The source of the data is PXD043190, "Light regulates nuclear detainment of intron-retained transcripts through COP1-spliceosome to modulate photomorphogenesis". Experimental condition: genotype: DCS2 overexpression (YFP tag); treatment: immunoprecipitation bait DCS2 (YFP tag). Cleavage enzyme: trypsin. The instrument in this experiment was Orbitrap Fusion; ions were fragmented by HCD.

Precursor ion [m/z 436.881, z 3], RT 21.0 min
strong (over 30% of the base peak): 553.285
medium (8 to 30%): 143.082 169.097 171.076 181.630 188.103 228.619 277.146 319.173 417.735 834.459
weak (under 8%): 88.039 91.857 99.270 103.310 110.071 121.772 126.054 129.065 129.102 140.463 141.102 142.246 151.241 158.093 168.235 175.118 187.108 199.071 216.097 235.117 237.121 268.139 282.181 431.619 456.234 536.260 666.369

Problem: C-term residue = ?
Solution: Arginine, i.e. R.

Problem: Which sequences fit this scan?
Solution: NTDGSPAIPHGSR (secure, 99%)

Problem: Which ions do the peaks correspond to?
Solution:
88.039: Imm-D
110.071: Imm-H
141.102: internal-PA-CO
158.093: y1-NH3
169.097: internal-PA
175.118: y1
188.103: a2
199.071: b2-NH3
216.097: b2
228.619: y4^2+
235.117: internal-PH
268.139: y5-H2O^2+
277.146: y5^2+
282.181: internal-PAI
319.173: y3
417.735: y8^2+
456.234: y4
536.260: y5-NH3
553.285: y5
666.369: y6
834.459: y8